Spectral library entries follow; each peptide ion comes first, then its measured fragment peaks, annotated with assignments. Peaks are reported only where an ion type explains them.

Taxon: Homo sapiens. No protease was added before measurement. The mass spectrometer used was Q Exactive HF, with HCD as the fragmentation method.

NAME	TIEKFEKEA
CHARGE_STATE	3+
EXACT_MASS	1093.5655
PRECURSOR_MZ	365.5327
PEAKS
84.046   367 (imm(E-18)); 84.082   376 (imm(K-17)); 86.098   999 (imm(L/I)); 90.056   76 (y1); 102.056   245 (imm(E));
120.082   245 (imm(F)); 187.146   896 (a2); 197.130   159 (b2-18); 201.089   216 (y2-18); 215.141   164 (b2);
347.195   142 (y3); 376.206   62 (y6^2+); 387.200   121 (internal EKF-18); 405.215   70 (internal EKF); 431.723   215 (y7-18^2+);
440.727   50 (y7^2+); 476.239   43 (y4); 497.271   45 (y8^2+); 534.260   102 (internal EKFE); 623.309   120 (y5);
751.406   55 (y6)
//
How sure: firm

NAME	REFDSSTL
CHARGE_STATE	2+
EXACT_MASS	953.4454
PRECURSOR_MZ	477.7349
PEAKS
74.061   483 (imm(T)); 84.046   87 (imm(E-18)); 86.098   999 (imm(L/I)); 88.041   55 (imm(D)); 102.056   42 (imm(E));
112.088   28 (imm(R-17)); 120.082   90 (imm(F)); 132.103   595 (y1); 215.141   72 (y2-18); 233.151   202 (y2);
274.629   25 (b4^2+); 286.154   39 (b2); 403.181   42 (b7-18^2+); 433.224   56 (b3); 531.223   21 (b4-17);
548.251   253 (b4); 617.272   42 (b5-18); 635.283   142 (b5); 694.323   68 (a6); 704.306   238 (b6-18);
722.314   115 (b6); 795.367   95 (a7); 805.354   63 (b7-18); 823.362   64 (b7)
//
How sure: firm

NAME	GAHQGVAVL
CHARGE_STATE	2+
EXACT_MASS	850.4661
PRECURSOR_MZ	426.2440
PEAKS
72.082   999 (imm(V)); 84.046   49 (imm(Q-17)); 86.098   659 (imm(L/I)); 110.073   102 (imm(H)); 132.103   547 (y1);
231.172   97 (y2); 248.117   17 (b3-18); 266.127   92 (b3); 285.155   25 (internal QGV); 302.156   19 (b7-18^2+);
394.187   55 (b4); 451.209   24 (b5); 522.283   37 (a6); 550.277   136 (b6); 593.321   48 (a7);
603.305   37 (b7-18); 604.287   18 (b7-17); 621.315   333 (b7); 692.387   22 (a8); 720.383   41 (b8)
//
How sure: firm

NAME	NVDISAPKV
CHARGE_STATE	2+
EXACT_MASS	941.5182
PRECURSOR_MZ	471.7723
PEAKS
70.066   144 (imm(P)); 72.082   386 (imm(V)); 84.082   87 (imm(K-17)); 86.098   371 (imm(L/I)); 87.057   63 (a1);
88.041   282 (imm(D)); 118.088   16 (y1); 141.104   109 (internal AP-28); 159.078   27 (internal SA); 169.099   171 (internal AP);
173.130   25 (internal IS-28); 186.125   999 (a2); 187.109   38 (internal VD-28); 197.094   25 (b2-17); 201.125   45 (internal IS);
214.121   243 (b2); 215.104   22 (internal VD); 226.157   356 (internal PK); 229.120   33 (internal DI); 246.183   73 (y2);
297.195   23 (internal APK); 298.142   33 (internal DIS-18); 312.121   33 (b3-17); 316.154   22 (internal DIS); 329.148   82 (b3);
343.237   492 (y3); 414.275   61 (y4); 501.307   127 (y5); 614.394   60 (y6); 729.420   236 (y7)
//
How sure: firm